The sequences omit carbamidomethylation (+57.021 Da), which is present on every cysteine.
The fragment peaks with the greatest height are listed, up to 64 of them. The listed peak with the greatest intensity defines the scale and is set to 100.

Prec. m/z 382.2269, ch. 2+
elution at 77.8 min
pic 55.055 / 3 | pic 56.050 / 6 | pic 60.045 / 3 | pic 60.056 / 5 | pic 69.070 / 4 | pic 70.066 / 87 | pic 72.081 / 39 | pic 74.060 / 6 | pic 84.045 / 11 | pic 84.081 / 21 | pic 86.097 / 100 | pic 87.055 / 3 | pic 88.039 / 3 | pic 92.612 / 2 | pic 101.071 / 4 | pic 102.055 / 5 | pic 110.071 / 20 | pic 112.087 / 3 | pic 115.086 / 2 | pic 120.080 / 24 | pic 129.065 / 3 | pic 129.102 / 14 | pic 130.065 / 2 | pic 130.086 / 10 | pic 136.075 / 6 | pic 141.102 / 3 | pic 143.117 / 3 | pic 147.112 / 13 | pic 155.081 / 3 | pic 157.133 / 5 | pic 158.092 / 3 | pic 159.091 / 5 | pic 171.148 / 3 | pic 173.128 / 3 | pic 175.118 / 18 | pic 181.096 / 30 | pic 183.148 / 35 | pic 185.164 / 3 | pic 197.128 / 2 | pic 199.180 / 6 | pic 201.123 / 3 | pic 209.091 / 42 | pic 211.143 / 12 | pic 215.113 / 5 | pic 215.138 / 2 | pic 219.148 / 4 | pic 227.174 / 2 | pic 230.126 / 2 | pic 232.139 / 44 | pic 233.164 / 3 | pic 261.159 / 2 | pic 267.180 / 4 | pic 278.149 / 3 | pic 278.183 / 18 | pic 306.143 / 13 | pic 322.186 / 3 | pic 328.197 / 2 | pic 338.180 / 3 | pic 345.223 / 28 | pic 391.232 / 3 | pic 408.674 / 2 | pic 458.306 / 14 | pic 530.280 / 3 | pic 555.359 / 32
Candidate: (pyro)-QPPLIGR - high, 98%
Mods: cyclisation to pyroglutamate on the N-terminus
Calculated monoisotopic mass: 762.4388 Da
Error: +0.6 ppm
Bond coverage: 5 of 6
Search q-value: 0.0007
Source protein: Obg-like ATPase 1 (LOC115597645, A0A671YQK5)
Position in protein: 11-17
Species: Sparus aurata
Stretches of unproven order: Q1-P2
Peak annotations: Imm-P 70.066 | a1 84.045 | Imm-L/I 86.097 | Imm-Q 101.071 | Imm-R-NH3 112.087 | y1-NH3 158.092 | y1 175.118 | a2 181.096 | internal-PL-CO 183.148 | internal-LI-CO 199.180 | b2 209.091 | internal-PL 211.143 | y2-NH3 215.113 | internal-LI 227.174 | y2 232.139 | a3 278.149 | y5^2 278.183 | b3 306.143 | y3-NH3 328.197 | y3 345.223 | y4 458.306 | y5 555.359

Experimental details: The analysed material came from Sparus aurata. Gilthead seabream were exposed to mild and more intense levels of different stressors (overcrowding, repeated net-handling, hypoxia) in triplicate tanks, with four fish per tank sampled. Skin mucus proteomes were profiled by shotgun proteomics to find minimally invasive stress biomarkers and stress-related pathway changes. Recorded for this sample: material: skin mucus; treatment: hypoxia. Proteolytic enzyme: trypsin. The spectra were recorded on Q Exactive.